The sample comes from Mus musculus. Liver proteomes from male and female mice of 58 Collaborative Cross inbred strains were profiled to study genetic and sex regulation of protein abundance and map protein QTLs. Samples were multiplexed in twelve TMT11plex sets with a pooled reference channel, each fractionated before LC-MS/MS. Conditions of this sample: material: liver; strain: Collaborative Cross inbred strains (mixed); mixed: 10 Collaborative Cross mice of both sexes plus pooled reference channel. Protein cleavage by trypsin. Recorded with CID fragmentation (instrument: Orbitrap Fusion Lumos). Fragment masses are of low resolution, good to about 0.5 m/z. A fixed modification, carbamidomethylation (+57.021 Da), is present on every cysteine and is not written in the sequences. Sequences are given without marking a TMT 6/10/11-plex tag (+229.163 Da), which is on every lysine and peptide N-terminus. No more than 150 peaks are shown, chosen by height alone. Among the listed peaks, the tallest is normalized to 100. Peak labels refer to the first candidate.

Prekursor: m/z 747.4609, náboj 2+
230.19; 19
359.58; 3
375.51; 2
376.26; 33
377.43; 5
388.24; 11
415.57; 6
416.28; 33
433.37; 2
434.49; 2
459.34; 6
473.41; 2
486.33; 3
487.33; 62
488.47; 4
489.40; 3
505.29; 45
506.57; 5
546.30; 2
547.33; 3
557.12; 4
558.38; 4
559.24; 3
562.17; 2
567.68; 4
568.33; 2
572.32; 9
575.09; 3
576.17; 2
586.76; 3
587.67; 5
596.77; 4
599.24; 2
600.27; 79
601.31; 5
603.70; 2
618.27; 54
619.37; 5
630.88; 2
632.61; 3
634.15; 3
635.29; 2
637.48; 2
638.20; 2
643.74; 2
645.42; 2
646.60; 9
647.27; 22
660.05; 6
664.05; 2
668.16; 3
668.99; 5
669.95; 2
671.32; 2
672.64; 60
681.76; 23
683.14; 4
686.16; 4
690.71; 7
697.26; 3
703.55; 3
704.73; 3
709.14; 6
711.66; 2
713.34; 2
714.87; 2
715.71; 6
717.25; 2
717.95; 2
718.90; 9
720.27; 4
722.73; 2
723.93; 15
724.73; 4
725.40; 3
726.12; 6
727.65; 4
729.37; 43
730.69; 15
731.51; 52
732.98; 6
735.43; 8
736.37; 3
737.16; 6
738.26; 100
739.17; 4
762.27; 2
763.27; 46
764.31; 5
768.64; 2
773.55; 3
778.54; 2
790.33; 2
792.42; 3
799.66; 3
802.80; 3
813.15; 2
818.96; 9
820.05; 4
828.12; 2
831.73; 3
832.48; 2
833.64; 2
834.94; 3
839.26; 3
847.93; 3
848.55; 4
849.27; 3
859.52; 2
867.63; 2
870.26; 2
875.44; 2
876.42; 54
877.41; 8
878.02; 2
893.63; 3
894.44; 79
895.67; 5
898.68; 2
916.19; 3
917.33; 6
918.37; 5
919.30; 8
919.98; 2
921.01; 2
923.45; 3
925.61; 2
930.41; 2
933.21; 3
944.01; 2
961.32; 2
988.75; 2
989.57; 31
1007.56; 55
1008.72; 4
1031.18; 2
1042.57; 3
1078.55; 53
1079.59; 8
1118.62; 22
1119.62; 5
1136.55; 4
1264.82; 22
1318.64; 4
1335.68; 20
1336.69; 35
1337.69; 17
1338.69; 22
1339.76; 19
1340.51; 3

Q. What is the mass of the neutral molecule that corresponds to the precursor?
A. The value is 1492.907 Da, the product of (m/z − 1.00728) and 2.

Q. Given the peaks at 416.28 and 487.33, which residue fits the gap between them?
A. The gap equals 71.05 and corresponds to alanine (A), which has a residue mass of 71.04.

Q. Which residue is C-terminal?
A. Lysine (K)

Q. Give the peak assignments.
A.
y1	376.26
y2	505.29
y3	618.27
y4	731.51
y5	894.44
y6	1007.56
y7	1078.55
b1	416.28
b2	487.33
b3	600.27
b4	763.27
b5	876.42
b6	989.57
b7	1118.62
a1	388.24
a2	459.34
a3	572.32
a4	735.43
precursor-18(2+)	738.26
y1 M+1	377.43
b2 M+1	488.47
y3 M+1	619.37
b4 M+1	764.31
y6 M+1	1008.72
y7 M+1	1079.59
b7 M+1	1119.62

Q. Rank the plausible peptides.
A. WALYLIEK 99%

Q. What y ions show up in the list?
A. y1, y2, y3, y4, y5, y6 and y7.

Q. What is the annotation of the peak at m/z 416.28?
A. m/z 416.28 is assigned as b1, that is, the first residue (W), charge 1+.